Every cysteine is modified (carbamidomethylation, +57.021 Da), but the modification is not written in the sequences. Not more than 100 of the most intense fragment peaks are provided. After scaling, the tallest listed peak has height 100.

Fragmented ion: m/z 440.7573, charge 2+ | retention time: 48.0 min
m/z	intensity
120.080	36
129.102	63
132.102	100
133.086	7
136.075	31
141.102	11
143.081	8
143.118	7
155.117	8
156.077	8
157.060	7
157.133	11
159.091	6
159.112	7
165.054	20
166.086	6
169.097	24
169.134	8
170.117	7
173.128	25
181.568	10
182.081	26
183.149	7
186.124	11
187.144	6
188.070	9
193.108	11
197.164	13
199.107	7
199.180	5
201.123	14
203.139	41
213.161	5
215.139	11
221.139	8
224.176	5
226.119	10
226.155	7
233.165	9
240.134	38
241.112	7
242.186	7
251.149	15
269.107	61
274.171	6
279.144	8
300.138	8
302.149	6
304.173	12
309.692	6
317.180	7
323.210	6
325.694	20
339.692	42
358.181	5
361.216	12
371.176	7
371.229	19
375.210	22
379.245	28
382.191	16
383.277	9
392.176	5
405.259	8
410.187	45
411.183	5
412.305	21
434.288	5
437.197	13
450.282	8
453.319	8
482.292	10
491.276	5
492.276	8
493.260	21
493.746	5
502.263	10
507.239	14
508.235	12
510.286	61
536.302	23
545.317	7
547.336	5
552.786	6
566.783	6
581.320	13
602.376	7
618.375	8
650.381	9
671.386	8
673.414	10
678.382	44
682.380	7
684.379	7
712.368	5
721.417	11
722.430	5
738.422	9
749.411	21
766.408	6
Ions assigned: 132.102: y1, 510.286: b4, 678.382: b6, 339.692: b6²⁺, 203.139: y2, 240.134: int PAA, 379.245: b3, 375.210: b7²⁺, 749.411: b7, 493.260: b4-NH3, 371.229: y4, 382.191: int IHM, 437.197: int HMPA, 304.173: b5²⁺, 721.417: a7, 482.292: a4, 650.381: a6, 300.138: int MPA, 492.276: b4-H2O, 371.176: int MPAA, 242.186: b2, 224.176: b2-H2O
Putative peptide: KIHMPAAL
ID confidence: high, 99%
Chemical formula: C40H69N11O9S
Theoretical neutral mass: 879.5000 Da
Error: +0.0 ppm
Share of listed intensity explained: 37%
Bond coverage: 6 of 7
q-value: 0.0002
Protein match: Choline dehydrogenase, mitochondrial (CHDH, Q8NE62)
Position in protein: 87-94
Species: Homo sapiens

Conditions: Sampled organism(s): Homo sapiens. Proteins were digested with chymotrypsin. Instrument = Orbitrap Eclipse; fragmentation = HCD.